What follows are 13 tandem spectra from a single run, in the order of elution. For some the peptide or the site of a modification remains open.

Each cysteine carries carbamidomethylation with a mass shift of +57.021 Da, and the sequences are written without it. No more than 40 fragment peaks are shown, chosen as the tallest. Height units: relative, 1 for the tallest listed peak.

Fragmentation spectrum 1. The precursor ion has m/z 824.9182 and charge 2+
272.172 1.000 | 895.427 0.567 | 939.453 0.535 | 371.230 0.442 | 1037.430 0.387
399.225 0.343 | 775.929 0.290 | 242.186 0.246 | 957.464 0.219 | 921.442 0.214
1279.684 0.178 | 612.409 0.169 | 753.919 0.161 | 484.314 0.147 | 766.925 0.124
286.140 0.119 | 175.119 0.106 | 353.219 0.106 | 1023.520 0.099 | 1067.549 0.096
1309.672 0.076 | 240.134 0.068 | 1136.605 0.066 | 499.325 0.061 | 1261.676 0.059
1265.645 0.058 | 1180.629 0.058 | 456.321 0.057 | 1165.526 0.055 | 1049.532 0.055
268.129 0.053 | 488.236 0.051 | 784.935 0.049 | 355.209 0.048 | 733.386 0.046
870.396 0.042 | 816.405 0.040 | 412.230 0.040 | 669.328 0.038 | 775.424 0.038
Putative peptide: IKELKPEQETT(+79.97)PR - confident
Mods: phosphorylation on T11
Precursor error: -0.9 ppm
Matched intensity: 62%
Cleavages seen: 6 of 12
Source protein: Band 4.1-like protein 1 (Epb41l1, Q9Z2H5)
Taxon: Mus musculus
Neutral mass: 1647.822 Da
Residues the ladder does not order: I1-K2, P6-T11
What each peak is: 175.119: y1 | 242.186: b2 | 272.172: y2 | 353.219: b3-H2O | 355.209: y3-H3PO4 | 371.230: b3 | 456.321: a4 | 484.314: b4 | 499.325: int(KELK) | 612.409: b5 | 775.929: parent-H3PO4^2 | 816.405: parent-NH3^2 | 939.453: y8-H3PO4 | 1037.430: y8 | 1067.549: y9-H3PO4 | 1165.526: y9 | 1180.629: y10-H3PO4 | 1279.684: b11-H3PO4 | 1309.672: y11-H3PO4

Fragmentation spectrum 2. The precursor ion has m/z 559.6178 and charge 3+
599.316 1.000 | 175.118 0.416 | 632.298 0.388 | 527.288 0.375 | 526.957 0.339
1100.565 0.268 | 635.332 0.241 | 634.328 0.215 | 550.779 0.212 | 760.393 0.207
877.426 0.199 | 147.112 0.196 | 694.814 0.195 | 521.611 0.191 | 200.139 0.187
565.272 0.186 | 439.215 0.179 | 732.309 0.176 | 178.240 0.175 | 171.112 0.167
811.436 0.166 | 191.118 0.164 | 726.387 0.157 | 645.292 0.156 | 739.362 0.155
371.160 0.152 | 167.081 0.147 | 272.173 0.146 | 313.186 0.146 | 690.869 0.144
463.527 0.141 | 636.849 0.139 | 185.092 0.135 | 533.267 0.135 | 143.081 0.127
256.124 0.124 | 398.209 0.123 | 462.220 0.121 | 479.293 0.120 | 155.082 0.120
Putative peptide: KAS(+79.97)LPPGSVKEEQAR - probable
Mods: phosphorylation on S3
Precursor error: +1.3 ppm
Matched intensity: 45%
Cleavages seen: 6 of 14
Source protein: Dedicator of cytokinesis protein 3 (Dock3, Q8CIQ7)
Taxon: Mus musculus
Neutral mass: 1675.832 Da
Residues the ladder does not order: K1-A2, S3-L4, P6-V9, E11-A14
What each peak is: 155.082: int(PG) | 175.118: y1 | 200.139: b2 | 479.293: b5-H3PO4 | 526.957: parent-H3PO4^3 | 527.288: parent-H3PO4^3 13C | 550.779: y10^2 | 599.316: y11^2 | 632.298: y5 | 739.362: y13^2 | 760.393: y6 | 1100.565: y10

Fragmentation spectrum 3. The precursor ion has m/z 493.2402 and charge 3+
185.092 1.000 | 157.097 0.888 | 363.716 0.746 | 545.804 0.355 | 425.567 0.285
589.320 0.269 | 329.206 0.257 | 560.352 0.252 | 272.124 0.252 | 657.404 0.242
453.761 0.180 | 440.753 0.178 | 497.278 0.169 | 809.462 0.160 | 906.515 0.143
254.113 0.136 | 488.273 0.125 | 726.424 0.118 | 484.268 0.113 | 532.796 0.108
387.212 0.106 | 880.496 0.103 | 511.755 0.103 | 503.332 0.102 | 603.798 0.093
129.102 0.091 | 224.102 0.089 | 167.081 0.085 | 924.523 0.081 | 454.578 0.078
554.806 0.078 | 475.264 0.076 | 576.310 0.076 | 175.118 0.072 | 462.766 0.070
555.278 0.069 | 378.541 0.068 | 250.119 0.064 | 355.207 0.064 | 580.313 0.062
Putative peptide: SPSPSPTS(+79.97)PGSLRK - confident
Mods: phosphorylation on S8
Precursor error: +0.9 ppm
Matched intensity: 60%
Cleavages seen: 6 of 13
Source protein: Serine/threonine-protein kinase DCLK1 (Dclk1, Q9JLM8)
Taxon: Mus musculus
Neutral mass: 1476.699 Da
Residues the ladder does not order: S1-P2, P4-S5, P6-S8, S11-K14
What each peak is: 129.102: y1-H2O | 157.097: a2 | 167.081: b2-H2O | 185.092: b2 | 254.113: b3-H2O | 272.124: b3 | 329.206: y6^2 | 363.716: y7-H3PO4^2 | 462.766: y9-H3PO4^2 | 503.332: y4 | 511.755: y9^2 | 554.806: y11-H3PO4^2 | 560.352: y5 | 603.798: y11^2 | 657.404: y6 | 726.424: y7-H3PO4 | 924.523: y9-H3PO4

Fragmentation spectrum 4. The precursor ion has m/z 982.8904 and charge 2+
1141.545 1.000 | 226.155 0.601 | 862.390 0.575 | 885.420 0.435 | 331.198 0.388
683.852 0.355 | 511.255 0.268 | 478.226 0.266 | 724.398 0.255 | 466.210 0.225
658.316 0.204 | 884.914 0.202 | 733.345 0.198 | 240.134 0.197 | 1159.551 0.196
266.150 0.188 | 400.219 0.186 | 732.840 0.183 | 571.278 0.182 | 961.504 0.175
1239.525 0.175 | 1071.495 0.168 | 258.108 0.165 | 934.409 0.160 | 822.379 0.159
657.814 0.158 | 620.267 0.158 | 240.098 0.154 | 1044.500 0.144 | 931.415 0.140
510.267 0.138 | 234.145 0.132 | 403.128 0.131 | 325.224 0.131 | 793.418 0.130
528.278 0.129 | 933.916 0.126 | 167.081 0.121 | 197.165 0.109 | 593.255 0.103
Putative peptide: S(+79.97)MSDPKPLS(+79.97)PTADESSR - possible; alternatively SMS(+79.97)DPKPLS(+79.97)PTADESSR - unlikely
The peaks do not settle the modification site.
Source protein: Protein piccolo (Pclo, Q9QYX7)
Taxon: Mus musculus
Neutral mass: 1963.766 Da
What each peak is (first sequence): 226.155: int(PK) | 403.128: b4-H3PO4 | 466.210: y9-H3PO4^2 | 478.226: y4 | 571.278: y11-H3PO4^2 | 593.255: y5 | 620.267: y11^2 | 683.852: y13-H3PO4^2 | 732.840: y13^2 | 733.345: y13^2 13C | 862.390: y8 | 931.415: y9-H3PO4 | 1044.500: y10-H3PO4 | 1141.545: y11-H3PO4 | 1239.525: y11

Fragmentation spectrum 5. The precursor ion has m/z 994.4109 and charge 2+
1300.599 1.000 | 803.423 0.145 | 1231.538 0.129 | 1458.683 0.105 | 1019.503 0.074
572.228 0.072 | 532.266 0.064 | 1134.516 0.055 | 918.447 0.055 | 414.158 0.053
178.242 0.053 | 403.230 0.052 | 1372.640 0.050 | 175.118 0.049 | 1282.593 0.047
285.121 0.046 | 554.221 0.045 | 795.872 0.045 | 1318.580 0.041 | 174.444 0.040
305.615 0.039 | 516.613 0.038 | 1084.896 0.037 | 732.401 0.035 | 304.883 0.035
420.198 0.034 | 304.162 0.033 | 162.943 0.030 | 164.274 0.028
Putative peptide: GSGTESAPS(+79.97)DTDASLEVER - probable
Mods: phosphorylation on S9
Precursor error: +0.9 ppm
Matched intensity: 73%
Cleavages seen: 9 of 18
Source protein: Tectonin beta-propeller repeat-containing protein 1 (Tecpr1, Q80VP0)
Taxon: Mus musculus
Neutral mass: 1986.807 Da
Residues the ladder does not order: G1-S9, S14-L15
What each peak is: 175.118: y1 | 285.121: b4-H2O | 304.162: y2 | 403.230: y3 | 414.158: b5-H2O | 532.266: y4 | 572.228: b7-H2O | 732.401: y6 | 803.423: y7 | 918.447: y8 | 1019.503: y9 | 1134.516: y10 | 1300.599: y12-H3PO4 | 1458.683: y14-H3PO4

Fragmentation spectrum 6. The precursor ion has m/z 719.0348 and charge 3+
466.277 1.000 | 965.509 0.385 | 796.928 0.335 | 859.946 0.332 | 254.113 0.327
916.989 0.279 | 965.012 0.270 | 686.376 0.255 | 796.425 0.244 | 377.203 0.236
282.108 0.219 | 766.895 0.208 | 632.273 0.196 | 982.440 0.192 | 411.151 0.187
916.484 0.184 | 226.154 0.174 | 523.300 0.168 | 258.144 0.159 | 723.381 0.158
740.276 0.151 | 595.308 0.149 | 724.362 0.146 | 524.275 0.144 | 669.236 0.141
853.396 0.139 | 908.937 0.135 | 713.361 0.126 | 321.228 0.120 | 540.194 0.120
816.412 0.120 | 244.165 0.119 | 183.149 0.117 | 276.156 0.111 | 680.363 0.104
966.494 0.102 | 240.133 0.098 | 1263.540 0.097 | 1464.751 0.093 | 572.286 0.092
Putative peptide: KPLSVSPSTDGLRSPS(+79.97)PPPR - likely; alternatively KPLSVSPSTDGLRS(+79.97)PSPPPR - unlikely
The peaks do not settle the modification site.
Neutral mass: 2154.083 Da
What each peak is (first sequence): 226.154: b2 | 321.228: b3-H2O | 466.277: y4 | 523.300: y10-H3PO4^2 | 572.286: y10^2 | 686.376: parent-H3PO4^3 | 713.361: parent-NH3^3 | 723.381: y14-H3PO4^2 | 766.895: y15-H3PO4^2 | 796.425: b16-H3PO4^2 | 796.928: b16-H3PO4^2 13C | 816.412: y16-H3PO4^2 | 859.946: y17-H3PO4^2 | 908.937: y17^2 | 916.484: y18-H3PO4^2 | 916.989: y18-H3PO4^2 13C | 965.012: y19-H3PO4^2 | 965.509: y19-H3PO4^2 13C

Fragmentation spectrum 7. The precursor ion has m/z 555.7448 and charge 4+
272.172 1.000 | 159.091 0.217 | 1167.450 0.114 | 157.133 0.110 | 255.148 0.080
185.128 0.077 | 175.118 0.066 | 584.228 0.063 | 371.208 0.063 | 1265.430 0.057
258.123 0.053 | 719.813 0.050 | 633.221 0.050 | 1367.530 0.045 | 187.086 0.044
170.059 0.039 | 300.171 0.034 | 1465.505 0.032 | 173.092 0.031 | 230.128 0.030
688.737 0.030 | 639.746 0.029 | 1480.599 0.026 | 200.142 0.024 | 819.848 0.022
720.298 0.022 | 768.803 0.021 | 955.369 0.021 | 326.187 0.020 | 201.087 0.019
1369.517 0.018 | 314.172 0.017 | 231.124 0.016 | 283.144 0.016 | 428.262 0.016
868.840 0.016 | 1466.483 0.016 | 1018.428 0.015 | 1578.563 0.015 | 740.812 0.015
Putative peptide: LAWLAEPDAHS(+79.97)HFDYDPR - probable
Mods: phosphorylation on S11
Precursor error: +1.2 ppm
Matched intensity: 73%
Cleavages seen: 6 of 17
Source protein: Voltage-gated potassium channel KCNC1 (Kcnc1, P15388)
Taxon: Mus musculus
Neutral mass: 2218.950 Da
Residues the ladder does not order: L1-A2, A5-E6, P7-D16
What each peak is: 157.133: a2 | 159.091: immonium W | 173.092: int(AE-CO) | 175.118: y1 | 185.128: b2 | 201.087: int(AE) | 230.128: int(AW-CO) | 255.148: y2-NH3 | 258.123: int(AW) | 272.172: y2 | 300.171: int(WL) | 314.172: int(LAE) | 371.208: b3 | 719.813: y12-H3PO4^2 | 768.803: y12^2 | 819.848: y14-H3PO4^2 | 868.840: y14^2 | 1018.428: y16^2

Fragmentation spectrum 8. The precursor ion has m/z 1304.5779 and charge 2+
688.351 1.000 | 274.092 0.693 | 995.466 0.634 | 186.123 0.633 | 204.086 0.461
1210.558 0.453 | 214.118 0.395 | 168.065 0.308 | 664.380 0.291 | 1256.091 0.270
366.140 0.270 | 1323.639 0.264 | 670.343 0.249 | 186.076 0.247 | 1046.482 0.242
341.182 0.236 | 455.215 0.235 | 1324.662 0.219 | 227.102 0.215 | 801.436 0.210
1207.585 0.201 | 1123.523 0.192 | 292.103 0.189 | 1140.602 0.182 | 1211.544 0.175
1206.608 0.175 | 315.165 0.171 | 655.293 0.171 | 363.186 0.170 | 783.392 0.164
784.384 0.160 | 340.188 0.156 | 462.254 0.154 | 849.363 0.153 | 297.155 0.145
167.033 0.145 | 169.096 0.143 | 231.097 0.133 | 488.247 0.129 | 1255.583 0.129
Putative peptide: T(+79.97)PQPCSRPAS(+79.97)PEPELLPELDSK - possible; alternatively T(+79.97)PQPCS(+79.97)RPASPEPELLPELDSK - unlikely
The peaks do not settle the modification site.
Neutral mass: 2607.141 Da
What each peak is (first sequence): 462.254: y4 | 670.343: y6-H2O | 688.351: y6 | 801.436: y7 | 1140.602: y10 | 1255.583: parent-H3PO4^2 | 1256.091: parent-H3PO4^2 13C

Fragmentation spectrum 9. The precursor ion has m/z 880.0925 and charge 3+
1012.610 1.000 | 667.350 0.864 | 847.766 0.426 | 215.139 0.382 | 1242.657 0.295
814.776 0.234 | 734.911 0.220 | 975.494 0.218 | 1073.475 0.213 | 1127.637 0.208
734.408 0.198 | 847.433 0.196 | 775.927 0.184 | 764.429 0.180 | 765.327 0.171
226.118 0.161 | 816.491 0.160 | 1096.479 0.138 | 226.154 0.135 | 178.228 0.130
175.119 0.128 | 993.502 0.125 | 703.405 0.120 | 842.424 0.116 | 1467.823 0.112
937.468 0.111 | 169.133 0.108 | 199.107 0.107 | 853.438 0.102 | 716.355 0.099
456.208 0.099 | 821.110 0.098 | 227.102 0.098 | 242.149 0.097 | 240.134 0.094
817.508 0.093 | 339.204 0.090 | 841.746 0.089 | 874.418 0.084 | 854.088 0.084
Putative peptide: APTTRGT(+79.97)PQT(+79.97)PKDDPVLTLLSNR - possible; alternatively APTT(+79.97)RGTPQT(+79.97)PKDDPVLTLLSNR - unlikely; alternatively APT(+79.97)TRGTPQT(+79.97)PKDDPVLTLLSNR - unlikely
The peaks do not settle the modification site.
Source protein: Metal transporter CNNM1 (Cnnm1, Q0GA42)
Taxon: Mus musculus
Neutral mass: 2637.256 Da
What each peak is (first sequence): 175.119: y1 | 199.107: int(PT) | 215.139: int(LT) | 226.118: int(PQ) | 226.154: int(PK) | 242.149: a3 | 456.208: int(PKDD) | 667.350: b7-H3PO4 | 703.405: y6 | 734.408: y13^2 | 734.911: y13^2 13C | 765.327: b7 | 775.927: y14-H3PO4^2 | 816.491: y7 | 847.433: parent-H3PO4^3 | 847.766: parent-H3PO4^3 13C | 874.418: parent-NH3^3 | 937.468: y16^2 | 1012.610: y9 | 1073.475: b10-H3PO4 | 1127.637: y10 | 1242.657: y11 | 1467.823: y13

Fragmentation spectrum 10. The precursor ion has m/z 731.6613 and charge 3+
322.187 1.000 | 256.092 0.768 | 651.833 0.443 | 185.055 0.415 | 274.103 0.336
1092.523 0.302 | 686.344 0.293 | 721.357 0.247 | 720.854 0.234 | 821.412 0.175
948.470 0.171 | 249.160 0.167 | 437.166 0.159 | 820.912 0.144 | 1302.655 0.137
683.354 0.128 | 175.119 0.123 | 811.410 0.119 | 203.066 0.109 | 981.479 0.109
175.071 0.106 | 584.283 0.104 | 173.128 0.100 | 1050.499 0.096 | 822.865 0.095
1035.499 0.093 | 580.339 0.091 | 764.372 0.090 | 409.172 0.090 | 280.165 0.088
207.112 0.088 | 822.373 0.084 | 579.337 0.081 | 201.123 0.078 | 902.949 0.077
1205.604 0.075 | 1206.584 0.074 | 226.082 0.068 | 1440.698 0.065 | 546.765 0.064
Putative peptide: DSAYISSS(+79.97)PLGSHQVFDFR - probable
Mods: phosphorylation on S8
Precursor error: +2.1 ppm
Matched intensity: 72%
Cleavages seen: 13 of 18
Source protein: Protein TANC2 (Tanc2, A2A690)
Taxon: Mus musculus
Neutral mass: 2191.962 Da
Residues the ladder does not order: D1-S2, I5-S8, F16-D17
What each peak is: 173.128: int(IS-CO) | 175.071: a2 | 175.119: y1 | 185.055: b2-H2O | 201.123: int(IS) | 203.066: b2 | 256.092: b3-H2O | 274.103: b3 | 322.187: y2 | 409.172: a4 | 437.166: b4 | 546.765: y9^2 | 584.283: y4 | 651.833: y11^2 | 683.354: y5 | 686.344: y12-H3PO4^2 | 811.410: y6 | 948.470: y7 | 1035.499: y8 | 1092.523: y9 | 1205.604: y10 | 1302.655: y11

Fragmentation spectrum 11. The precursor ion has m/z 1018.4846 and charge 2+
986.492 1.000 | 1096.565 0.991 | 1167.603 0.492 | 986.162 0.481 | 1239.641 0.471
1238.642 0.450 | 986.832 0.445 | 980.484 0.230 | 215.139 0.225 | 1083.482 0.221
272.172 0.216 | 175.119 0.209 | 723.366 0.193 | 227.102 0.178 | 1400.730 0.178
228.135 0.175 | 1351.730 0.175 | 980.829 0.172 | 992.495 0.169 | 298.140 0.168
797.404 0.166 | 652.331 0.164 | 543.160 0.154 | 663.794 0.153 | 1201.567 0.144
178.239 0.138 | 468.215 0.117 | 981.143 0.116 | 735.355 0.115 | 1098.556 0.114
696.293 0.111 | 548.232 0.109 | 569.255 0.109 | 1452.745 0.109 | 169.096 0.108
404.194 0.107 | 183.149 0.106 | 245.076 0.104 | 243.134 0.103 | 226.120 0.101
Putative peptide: T(+79.97)SSLDTLAAPYLAGHWPR - possible; alternatively TS(+79.97)SLDTLAAPYLAGHWPR - unlikely; alternatively TSS(+79.97)LDTLAAPYLAGHWPR - unlikely
The peaks do not settle the modification site.
Source protein: Protein FAM117B (Fam117b, Q3U3E2)
Taxon: Mus musculus
Neutral mass: 2034.955 Da
What each peak is (first sequence): 175.119: y1 | 272.172: y2 | 652.331: y5 | 723.366: y6 | 1096.565: y9 | 1167.603: y10 | 1238.642: y11 | 1239.641: y11 13C | 1351.730: y12

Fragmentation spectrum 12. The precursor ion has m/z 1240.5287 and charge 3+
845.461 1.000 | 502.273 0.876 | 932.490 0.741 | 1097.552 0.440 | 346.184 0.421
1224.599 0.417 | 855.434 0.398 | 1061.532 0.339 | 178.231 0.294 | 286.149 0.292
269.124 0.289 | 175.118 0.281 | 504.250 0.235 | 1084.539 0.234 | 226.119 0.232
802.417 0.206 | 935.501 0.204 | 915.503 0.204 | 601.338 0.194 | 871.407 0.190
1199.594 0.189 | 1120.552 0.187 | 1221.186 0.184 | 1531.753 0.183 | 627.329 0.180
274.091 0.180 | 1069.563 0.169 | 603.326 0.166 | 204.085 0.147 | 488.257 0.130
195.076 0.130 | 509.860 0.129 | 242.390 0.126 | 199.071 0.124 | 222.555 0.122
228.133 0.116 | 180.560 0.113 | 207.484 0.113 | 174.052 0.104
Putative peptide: ERPPFIDLETFNAGS(+79.97)DAGS(+79.97)DSEYESPFVGVGNR - unlikely; alternatively ERPPFIDLETFNAGS(+79.97)DAGSDS(+79.97)EYESPFVGVGNR - unlikely; alternatively ERPPFIDLETFNAGSDAGS(+79.97)DS(+79.97)EYESPFVGVGNR - unlikely; alternatively ERPPFIDLET(+79.97)FNAGSDAGS(+79.97)DSEYESPFVGVGNR - unlikely
The peaks do not settle the modification site.
Neutral mass: 3718.564 Da
What each peak is (first sequence): 175.118: y1 | 269.124: b2-NH3 | 286.149: b2 | 346.184: y3 | 502.273: y5 | 601.338: y6 | 627.329: b5 | 845.461: y8 | 855.434: b7 | 932.490: y9 | 1061.532: y10 | 1069.563: a9 | 1097.552: b9 | 1224.599: y11

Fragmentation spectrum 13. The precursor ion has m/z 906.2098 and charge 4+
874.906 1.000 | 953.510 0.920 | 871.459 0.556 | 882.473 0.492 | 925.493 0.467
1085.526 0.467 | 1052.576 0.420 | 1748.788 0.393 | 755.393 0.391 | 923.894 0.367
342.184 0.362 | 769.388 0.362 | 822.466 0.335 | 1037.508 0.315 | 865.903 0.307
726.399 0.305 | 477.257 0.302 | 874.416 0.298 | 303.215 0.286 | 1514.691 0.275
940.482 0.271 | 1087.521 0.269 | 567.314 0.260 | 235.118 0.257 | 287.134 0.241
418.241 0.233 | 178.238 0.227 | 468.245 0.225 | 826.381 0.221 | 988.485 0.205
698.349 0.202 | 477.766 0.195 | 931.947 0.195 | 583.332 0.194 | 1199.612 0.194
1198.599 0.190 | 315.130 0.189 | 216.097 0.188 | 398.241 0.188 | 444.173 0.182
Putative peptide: MPIIQDALAVLTNAVIIPHSGWENS(+79.97)PLQDDRK - probable
Mods: phosphorylation on S25
Precursor error: +1.1 ppm
Matched intensity: 39%
Cleavages seen: 10 of 31
Source protein: Catenin delta-2 (Ctnnd2, O35927)
Taxon: Mus musculus
Neutral mass: 3620.810 Da
Residues the ladder does not order: M1-I3, I4-Q5, L11-S25, P26-D29, R31-K32
What each peak is: 287.134: int(TNA) | 303.215: y2 | 342.184: b3 | 398.241: int(NAVI) | 418.241: y3 | 583.332: b5 | 698.349: b6 | 769.388: b7 | 871.459: y7 | 874.416: y15-H3PO4^2 | 882.473: b8 | 940.482: y8-H3PO4 | 953.510: b9 | 1052.576: b10
Probable second peptide in the scan: ADQELMTYSHDNIICGITSVSFSK/3 at m/z 906.09, with 315.130: b3 | 444.173: b4 | 468.245: y4 | 567.314: y5 | 755.393: y7 | 925.493: y9 | 1085.526: y10

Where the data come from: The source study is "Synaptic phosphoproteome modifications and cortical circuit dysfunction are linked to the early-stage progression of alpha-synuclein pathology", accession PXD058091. Species sampled: Mus musculus. Sample conditions: strain: C57; material: sensorimotor cortex homogenate; treatment: alpha-synuclein preformed fibrils; time: 3 months post-injection; extract: phosphopeptide enrichment (PolyMAC). The protease used was trypsin. Recorded with HCD fragmentation (instrument: Orbitrap Fusion Lumos).